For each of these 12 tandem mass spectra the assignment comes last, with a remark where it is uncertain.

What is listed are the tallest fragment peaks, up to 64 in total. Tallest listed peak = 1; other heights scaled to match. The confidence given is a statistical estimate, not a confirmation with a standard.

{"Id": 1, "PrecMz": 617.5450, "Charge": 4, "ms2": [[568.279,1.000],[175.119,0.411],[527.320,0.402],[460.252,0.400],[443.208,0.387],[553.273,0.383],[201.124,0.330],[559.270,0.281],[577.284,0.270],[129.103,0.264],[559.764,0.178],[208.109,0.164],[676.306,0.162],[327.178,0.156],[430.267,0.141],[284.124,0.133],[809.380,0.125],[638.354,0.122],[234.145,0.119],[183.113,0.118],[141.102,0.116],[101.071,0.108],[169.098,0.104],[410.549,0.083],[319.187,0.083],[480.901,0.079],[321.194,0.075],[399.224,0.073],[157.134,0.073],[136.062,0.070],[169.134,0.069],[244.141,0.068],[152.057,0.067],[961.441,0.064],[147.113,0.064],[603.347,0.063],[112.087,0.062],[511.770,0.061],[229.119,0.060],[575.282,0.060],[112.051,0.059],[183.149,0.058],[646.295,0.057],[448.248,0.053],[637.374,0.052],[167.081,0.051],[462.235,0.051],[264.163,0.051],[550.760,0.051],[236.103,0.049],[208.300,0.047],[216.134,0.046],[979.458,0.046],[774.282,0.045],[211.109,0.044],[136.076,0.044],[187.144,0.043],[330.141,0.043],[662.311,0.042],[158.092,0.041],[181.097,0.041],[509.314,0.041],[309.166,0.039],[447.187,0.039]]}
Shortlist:
1. EVPADYKPPTAVS[+79.9663]S[+79.9663]PIQPPVSK - 30%
2. EVPADYKPPT[+79.9663]AVSS[+79.9663]PIQPPVSK - 10%
3. EVPADYKPPT[+79.9663]AVS[+79.9663]SPIQPPVSK - 10%
Too few site-determining ions to place the modification firmly.
Annotation under the best match:
101.071  immonium Q
129.103  y1-H2O
136.076  immonium Y
147.113  y1
201.124  a2
211.109  b2-H2O
216.134  y2-H2O
229.119  b2
234.145  y2
264.163  y5++
284.124  internal-PAD
319.187  y6-H2O++
430.267  y4
447.187  internal-PADY
509.314  y5-H2O
527.320  y5
575.282  internal-PADYK
637.374  y6-H2O
638.354  y6-NH3
676.306  y12-H2O++

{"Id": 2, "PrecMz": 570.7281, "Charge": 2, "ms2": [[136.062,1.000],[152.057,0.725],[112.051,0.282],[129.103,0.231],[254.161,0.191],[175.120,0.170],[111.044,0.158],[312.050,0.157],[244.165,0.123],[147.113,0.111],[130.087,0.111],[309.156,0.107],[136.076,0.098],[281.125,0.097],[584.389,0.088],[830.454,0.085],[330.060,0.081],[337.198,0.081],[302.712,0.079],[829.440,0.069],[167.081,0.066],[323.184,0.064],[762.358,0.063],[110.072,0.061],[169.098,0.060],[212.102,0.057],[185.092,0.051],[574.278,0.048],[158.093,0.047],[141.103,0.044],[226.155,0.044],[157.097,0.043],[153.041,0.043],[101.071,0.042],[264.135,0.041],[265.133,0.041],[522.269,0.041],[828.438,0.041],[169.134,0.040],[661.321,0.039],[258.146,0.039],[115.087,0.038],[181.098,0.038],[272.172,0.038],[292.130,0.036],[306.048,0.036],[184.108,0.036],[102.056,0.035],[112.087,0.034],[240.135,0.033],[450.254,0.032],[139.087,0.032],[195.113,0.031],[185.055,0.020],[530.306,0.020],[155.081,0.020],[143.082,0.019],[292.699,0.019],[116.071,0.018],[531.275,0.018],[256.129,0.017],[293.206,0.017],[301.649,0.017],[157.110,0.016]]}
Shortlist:
1. S[+79.9663]PNTSPNMGR - 90%
Molecular formula: C41H70N15O19PS
Calculated monoisotopic mass: 1139.4431 Da
Explained intensity: 10%
Species: Neurospora crassa
Stretches of unproven order: S1-N3, P6-G9
Annotation:
112.087  immonium R-NH3
157.110  y1-H2O
158.093  y1-NH3
167.081  b2-H3PO4
175.120  y1
281.125  b3-H3PO4
574.278  y5
661.321  y6
762.358  y7

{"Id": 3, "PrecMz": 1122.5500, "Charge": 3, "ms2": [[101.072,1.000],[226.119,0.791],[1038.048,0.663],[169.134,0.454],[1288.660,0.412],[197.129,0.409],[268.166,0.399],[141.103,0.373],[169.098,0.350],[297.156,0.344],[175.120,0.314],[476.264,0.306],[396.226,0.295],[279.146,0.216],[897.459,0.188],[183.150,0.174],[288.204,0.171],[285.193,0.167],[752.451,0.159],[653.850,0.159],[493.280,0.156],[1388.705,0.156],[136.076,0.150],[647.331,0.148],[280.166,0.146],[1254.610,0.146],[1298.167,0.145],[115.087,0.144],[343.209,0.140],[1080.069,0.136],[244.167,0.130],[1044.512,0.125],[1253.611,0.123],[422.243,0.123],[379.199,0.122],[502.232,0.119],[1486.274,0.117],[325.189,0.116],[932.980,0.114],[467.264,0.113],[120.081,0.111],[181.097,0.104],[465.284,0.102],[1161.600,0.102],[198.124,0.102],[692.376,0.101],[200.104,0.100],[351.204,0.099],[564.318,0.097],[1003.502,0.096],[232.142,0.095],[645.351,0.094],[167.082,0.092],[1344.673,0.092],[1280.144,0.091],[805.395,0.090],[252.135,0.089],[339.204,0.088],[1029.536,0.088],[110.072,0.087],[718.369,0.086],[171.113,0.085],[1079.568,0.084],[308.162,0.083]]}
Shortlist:
1. APQPVAQPSAYT[+79.9663]PIAGPSYNYFAQAPVRPAR - 85%
Molecular formula: C151H226N41O45P
Calculated monoisotopic mass: 3364.6394 Da
Explained intensity: 58%
Species: Neurospora crassa
Stretches of unproven order: A1-P2, P4-V5, P8-T12, P13-I14, G16-R28, P29-A30
Annotation:
101.072  immonium Q
120.081  immonium F
136.076  immonium Y
141.103  a2
169.098  b2
175.120  y1
226.119  internal-AGP
268.166  internal-PVA
279.146  b3-H2O
297.156  b3
325.189  internal-QPV
339.204  internal-PIAG
343.209  y3
396.226  internal-QPVA
422.243  internal-PQPV
465.284  a5
493.280  b5
564.318  b6
692.376  b7
897.459  y16++
932.980  y17++
1029.536  y19-NH3++
1038.048  y19++
1079.568  y20-H3PO4++
1080.069  y20-H3PO4++ isotope
1288.660  y24-H3PO4++
1486.274  y28-H3PO4++

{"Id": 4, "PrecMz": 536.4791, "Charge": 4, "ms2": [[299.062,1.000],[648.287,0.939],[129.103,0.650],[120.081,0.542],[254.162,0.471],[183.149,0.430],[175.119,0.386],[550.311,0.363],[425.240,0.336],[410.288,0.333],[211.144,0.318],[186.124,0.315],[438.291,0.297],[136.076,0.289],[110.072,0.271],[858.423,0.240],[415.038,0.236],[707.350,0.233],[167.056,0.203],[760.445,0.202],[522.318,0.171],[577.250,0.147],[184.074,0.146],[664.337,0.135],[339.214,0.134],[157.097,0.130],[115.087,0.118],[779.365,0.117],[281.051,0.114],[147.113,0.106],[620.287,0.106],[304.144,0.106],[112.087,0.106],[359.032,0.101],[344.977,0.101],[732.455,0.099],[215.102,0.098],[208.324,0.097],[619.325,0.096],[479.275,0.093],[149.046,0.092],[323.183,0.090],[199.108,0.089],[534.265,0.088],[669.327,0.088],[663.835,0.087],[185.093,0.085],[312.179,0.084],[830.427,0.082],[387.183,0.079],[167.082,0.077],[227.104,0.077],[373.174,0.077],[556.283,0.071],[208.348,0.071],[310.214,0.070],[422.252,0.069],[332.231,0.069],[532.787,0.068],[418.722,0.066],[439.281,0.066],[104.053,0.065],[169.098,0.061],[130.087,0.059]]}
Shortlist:
1. RM[+15.9949]TM[+15.9949]SS[+79.9663]PEGFKDENVFR - 65%
2. RM[+15.9949]TM[+15.9949]S[+79.9663]SPEGFKDENVFR - 15%
3. RM[+15.9949]T[+79.9663]M[+15.9949]SSPEGFKDENVFR - 10%
Too few site-determining ions to place the modification firmly.
Species: Neurospora crassa
Annotation under the best match:
104.053  immonium M
112.087  immonium R-NH3
120.081  immonium F
175.119  y1
304.144  b2
387.183  b3-H2O
556.283  y9++
664.337  y5
669.327  y11++
779.365  y6

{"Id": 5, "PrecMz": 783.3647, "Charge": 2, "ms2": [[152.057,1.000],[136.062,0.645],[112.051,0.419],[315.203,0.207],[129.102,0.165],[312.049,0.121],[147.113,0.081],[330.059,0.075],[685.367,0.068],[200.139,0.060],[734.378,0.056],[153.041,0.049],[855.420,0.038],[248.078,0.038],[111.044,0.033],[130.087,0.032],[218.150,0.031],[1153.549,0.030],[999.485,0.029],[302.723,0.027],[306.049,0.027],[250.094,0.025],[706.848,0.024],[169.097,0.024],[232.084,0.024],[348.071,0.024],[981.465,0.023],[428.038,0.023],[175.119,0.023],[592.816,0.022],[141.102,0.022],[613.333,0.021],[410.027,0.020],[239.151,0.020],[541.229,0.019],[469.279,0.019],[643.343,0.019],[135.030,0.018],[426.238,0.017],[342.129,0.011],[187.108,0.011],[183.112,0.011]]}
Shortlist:
1. KAST[+79.9663]VGSPDEAQPAK - 40%
2. KAS[+79.9663]TVGSPDEAQPAK - 30%
3. KASTVGS[+79.9663]PDEAQPAK - 25%
Too few site-determining ions to place the modification firmly.
Species: Neurospora crassa
Annotation under the best match:
129.102  y1-H2O
130.087  y1-NH3
147.113  y1
183.112  b2-NH3
200.139  b2
218.150  y2
315.203  y3
426.238  y4-NH3
469.279  b5-H3PO4
613.333  b7-H3PO4
643.343  y6
734.378  p-H3PO4++
855.420  y8
981.465  y10-H2O
999.485  y10
1153.549  b12-H3PO4

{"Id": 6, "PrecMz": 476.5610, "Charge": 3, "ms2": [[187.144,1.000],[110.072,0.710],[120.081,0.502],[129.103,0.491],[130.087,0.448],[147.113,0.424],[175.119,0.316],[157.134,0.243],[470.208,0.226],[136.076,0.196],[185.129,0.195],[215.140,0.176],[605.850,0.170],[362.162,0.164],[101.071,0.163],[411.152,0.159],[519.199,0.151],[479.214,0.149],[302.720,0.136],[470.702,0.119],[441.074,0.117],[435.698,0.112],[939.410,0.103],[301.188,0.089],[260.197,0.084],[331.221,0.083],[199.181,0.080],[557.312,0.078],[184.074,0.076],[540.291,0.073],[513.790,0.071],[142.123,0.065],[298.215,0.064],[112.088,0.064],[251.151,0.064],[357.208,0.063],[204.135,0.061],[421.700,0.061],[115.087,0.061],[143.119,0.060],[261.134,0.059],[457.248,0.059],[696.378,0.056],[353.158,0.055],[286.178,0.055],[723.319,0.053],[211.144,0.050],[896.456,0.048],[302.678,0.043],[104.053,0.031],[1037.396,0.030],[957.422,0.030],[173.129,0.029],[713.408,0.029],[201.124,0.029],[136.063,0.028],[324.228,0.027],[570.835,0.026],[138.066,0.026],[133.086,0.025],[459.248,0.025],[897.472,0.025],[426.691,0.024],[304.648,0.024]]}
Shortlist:
1. HSRAS[+79.9663]SDFSLLK - 50%
2. HS[+79.9663]RASSDFSLLK - 40%
3. HSRASS[+79.9663]DFSLLK - 10%
Too few site-determining ions to place the modification firmly.
Species: Neurospora crassa
Annotation under the best match:
110.072  immonium H
112.088  immonium R-NH3
120.081  immonium F
129.103  y1-H2O
130.087  y1-NH3
147.113  y1
173.129  internal-SL-CO
187.144  y3++
201.124  internal-SL
260.197  y2
261.134  b5-H3PO4++
304.648  b6-H3PO4++
362.162  b7-H3PO4++
411.152  b7++
435.698  b8-H3PO4++
479.214  b9-H3PO4++
519.199  b9-H2O++
723.319  b7-H3PO4
957.422  b9-H3PO4
1037.396  b9-H2O

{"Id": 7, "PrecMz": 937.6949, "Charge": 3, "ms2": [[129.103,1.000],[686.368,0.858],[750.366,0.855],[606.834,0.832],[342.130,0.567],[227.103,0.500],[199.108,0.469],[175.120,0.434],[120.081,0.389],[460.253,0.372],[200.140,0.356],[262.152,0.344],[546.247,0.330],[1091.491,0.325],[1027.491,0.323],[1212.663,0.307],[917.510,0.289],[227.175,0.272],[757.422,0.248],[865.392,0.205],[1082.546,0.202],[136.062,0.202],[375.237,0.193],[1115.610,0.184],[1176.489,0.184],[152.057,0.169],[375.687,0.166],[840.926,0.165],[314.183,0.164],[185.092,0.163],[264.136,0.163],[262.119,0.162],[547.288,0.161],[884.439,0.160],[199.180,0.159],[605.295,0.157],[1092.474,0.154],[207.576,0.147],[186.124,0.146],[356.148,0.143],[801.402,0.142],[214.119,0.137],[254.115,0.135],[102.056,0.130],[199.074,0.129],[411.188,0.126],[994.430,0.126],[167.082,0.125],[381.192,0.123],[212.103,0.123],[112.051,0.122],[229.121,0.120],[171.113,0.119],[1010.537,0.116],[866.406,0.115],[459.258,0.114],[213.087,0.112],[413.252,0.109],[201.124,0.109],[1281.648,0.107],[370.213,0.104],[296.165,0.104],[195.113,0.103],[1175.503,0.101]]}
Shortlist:
1. AKNVEEDNES[+79.9663]DLS[+79.9663]EPEDPMM[+15.9949]LSR - 45%
2. AKNVEEDNES[+79.9663]DLS[+79.9663]EPEDPM[+15.9949]MLSR - 45%
Too few site-determining ions to place the modification firmly.
Species: Neurospora crassa
Annotation under the best match:
102.056  immonium E
175.120  y1
200.140  b2
262.152  y2
314.183  b3
342.130  internal-PED
356.148  internal-EPE
375.237  y3
375.687  y6++
413.252  b4
546.247  y9++
686.368  y6-CH4SO
750.366  y6
865.392  y7
994.430  y8
1027.491  y9-CH4SO
1091.491  y9

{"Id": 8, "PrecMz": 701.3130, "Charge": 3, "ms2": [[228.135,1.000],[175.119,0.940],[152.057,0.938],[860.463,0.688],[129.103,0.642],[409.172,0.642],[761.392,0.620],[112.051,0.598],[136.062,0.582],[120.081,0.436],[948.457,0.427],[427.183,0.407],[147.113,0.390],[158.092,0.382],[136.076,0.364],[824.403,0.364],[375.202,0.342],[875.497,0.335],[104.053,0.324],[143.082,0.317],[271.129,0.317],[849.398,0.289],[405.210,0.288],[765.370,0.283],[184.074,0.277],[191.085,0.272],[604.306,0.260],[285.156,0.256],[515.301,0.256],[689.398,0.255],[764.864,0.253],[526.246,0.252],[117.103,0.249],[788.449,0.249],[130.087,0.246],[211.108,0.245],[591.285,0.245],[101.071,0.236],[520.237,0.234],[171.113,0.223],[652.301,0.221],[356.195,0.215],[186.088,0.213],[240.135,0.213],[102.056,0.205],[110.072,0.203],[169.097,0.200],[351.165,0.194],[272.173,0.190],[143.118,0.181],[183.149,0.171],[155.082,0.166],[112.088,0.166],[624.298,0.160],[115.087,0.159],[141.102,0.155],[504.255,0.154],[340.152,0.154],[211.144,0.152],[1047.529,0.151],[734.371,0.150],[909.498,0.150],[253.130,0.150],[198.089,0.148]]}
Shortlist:
1. NAQRVES[+79.9663]GISMDTLDSNGK - 75%
2. NAQRVESGIS[+79.9663]MDTLDSNGK - 15%
Too few site-determining ions to place the modification firmly.
Species: Neurospora crassa
Annotation under the best match:
101.071  immonium Q
102.056  immonium E
104.053  immonium M
112.088  immonium R-NH3
129.103  y1-H2O
130.087  y1-NH3
147.113  y1
158.092  a2
186.088  b2
405.210  y4
520.237  y5
734.371  y7
824.403  b8-H3PO4
849.398  y8

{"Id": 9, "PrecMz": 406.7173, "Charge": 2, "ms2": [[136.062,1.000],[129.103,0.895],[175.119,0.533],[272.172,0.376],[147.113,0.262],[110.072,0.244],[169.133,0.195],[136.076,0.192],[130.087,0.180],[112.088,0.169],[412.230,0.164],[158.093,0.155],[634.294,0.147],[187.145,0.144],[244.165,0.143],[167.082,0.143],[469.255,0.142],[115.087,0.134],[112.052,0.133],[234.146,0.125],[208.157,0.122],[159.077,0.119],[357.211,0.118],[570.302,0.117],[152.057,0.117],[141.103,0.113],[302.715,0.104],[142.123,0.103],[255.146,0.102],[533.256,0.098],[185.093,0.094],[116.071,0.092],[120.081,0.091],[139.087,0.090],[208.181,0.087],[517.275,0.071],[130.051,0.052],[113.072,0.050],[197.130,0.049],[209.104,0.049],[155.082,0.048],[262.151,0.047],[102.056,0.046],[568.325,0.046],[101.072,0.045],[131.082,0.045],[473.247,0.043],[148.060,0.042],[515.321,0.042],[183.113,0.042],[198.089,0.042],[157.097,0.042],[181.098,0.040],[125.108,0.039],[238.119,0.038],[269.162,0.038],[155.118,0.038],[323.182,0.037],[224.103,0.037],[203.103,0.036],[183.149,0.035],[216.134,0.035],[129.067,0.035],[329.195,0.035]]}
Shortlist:
1. TEAAAPPR - 85%
Molecular formula: C34H57N11O12
Calculated monoisotopic mass: 811.4188 Da
Explained intensity: 17%
Species: Neurospora crassa
Stretches of unproven order: T1-P6
Annotation:
102.056  immonium E
112.088  immonium R-NH3
158.093  y1-NH3
175.119  y1
203.103  a2
255.146  y2-NH3
272.172  y2

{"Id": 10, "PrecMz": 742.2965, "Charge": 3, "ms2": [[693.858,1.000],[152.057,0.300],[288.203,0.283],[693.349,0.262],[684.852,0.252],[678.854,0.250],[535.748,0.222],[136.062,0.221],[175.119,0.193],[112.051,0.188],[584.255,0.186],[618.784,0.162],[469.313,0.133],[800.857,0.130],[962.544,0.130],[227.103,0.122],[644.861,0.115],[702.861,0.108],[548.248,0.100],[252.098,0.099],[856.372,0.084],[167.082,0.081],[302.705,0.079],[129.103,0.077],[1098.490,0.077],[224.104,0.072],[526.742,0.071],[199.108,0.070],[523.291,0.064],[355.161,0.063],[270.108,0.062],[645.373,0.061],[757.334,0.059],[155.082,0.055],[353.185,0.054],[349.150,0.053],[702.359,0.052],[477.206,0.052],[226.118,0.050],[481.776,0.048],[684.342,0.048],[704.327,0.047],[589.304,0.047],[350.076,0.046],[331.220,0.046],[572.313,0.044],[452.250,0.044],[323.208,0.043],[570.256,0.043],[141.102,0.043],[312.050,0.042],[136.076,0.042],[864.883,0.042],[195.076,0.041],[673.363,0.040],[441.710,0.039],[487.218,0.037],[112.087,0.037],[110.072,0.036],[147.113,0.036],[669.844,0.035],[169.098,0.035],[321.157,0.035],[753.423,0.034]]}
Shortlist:
1. DGPEQSNYPS[+79.9663]PPGDDEERR - 99%
Molecular formula: C87H130N27O40P
Calculated monoisotopic mass: 2223.8706 Da
Explained intensity: 20%
Species: Neurospora crassa
Stretches of unproven order: D1-P3, E4-S10, P12-D14
Annotation:
112.087  immonium R-NH3
136.076  immonium Y
175.119  y1
252.098  b3-H2O
270.108  b3
331.220  y2
487.218  y8++
526.742  y9-H2O++
535.748  y9++
570.256  y10-H3PO4++
589.304  y4
618.784  y11-H3PO4++
704.327  y5
757.334  y13-H3PO4++
800.857  y14-H3PO4++
864.883  y15-H3PO4++

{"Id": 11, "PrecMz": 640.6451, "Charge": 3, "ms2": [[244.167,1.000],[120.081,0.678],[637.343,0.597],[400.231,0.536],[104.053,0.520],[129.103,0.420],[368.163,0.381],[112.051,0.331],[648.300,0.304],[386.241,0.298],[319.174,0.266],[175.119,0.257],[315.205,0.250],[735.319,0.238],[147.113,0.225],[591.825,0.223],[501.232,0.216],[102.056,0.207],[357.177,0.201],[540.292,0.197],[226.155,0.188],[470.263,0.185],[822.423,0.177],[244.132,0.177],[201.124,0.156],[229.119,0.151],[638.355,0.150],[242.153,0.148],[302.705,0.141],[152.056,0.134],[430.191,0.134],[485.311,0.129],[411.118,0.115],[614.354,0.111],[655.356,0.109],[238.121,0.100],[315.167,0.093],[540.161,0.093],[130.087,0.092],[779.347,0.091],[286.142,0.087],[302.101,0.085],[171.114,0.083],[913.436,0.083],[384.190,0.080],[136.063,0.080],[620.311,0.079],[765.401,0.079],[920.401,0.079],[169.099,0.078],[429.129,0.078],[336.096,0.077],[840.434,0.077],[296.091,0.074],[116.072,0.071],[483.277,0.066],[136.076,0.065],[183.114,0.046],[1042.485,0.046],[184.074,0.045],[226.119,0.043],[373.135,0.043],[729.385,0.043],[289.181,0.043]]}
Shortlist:
1. LDLGAISSSGVGGAPGT[+79.9663]PQR - 99%
Molecular formula: C77H131N24O31P
Calculated monoisotopic mass: 1918.9150 Da
Explained intensity: 36%
Species: Neurospora crassa
Stretches of unproven order: L1-D2, L3-A5, I6-V11, G12-A14, P15-T17, P18-Q19
Annotation:
175.119  y1
201.124  a2
226.119  internal-GAP
229.119  b2
244.132  internal-SGV
286.142  internal-DLG
319.174  y6-H3PO4++
336.096  internal-PGT[+79.9663]
357.177  internal-DLGA
368.163  y6++
400.231  y3
470.263  b5
501.232  y10-H2O++
540.292  y5-H3PO4
620.311  y14-H3PO4++
637.343  y6-H3PO4
735.319  y6
765.401  y8-H3PO4
822.423  y9-H3PO4
920.401  y9

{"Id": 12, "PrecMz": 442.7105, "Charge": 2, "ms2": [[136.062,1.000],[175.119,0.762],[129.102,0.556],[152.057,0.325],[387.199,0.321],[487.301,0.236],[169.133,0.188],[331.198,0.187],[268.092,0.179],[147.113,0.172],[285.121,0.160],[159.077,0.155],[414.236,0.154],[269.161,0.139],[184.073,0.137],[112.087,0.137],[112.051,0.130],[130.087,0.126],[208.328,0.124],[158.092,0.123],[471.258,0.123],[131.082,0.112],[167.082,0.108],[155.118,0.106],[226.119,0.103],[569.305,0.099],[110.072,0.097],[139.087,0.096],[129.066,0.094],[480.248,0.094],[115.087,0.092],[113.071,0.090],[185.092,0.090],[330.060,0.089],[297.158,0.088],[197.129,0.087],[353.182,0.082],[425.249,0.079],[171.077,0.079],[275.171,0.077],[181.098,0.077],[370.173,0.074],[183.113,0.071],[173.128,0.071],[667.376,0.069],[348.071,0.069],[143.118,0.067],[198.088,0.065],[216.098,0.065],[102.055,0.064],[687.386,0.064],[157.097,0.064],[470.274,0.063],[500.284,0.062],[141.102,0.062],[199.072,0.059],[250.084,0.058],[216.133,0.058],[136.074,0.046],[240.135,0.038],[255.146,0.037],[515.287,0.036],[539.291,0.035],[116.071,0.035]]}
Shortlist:
1. TGLTT[+79.9663]PSK - 85%
Molecular formula: C34H62N9O16P
Calculated monoisotopic mass: 883.4052 Da
Explained intensity: 18%
Species: Neurospora crassa
Stretches of unproven order: T1-G2, L3-T5, P6-S7
Annotation:
129.102  y1-H2O
130.087  y1-NH3
131.082  a2
147.113  y1
159.077  b2
216.133  y2-H2O
331.198  y3
414.236  y4-H3PO4
515.287  y5-H3PO4

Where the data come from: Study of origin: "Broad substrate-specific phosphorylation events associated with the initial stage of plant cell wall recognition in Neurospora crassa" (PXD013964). Species of origin: Neurospora crassa. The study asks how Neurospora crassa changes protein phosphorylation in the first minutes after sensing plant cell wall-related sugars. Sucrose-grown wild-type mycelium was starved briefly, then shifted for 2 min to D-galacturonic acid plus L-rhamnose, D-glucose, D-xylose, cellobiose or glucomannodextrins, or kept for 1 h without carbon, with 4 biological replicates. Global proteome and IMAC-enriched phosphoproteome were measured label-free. The enzyme used for digestion was trypsin. The mass spectrometer was Q Exactive.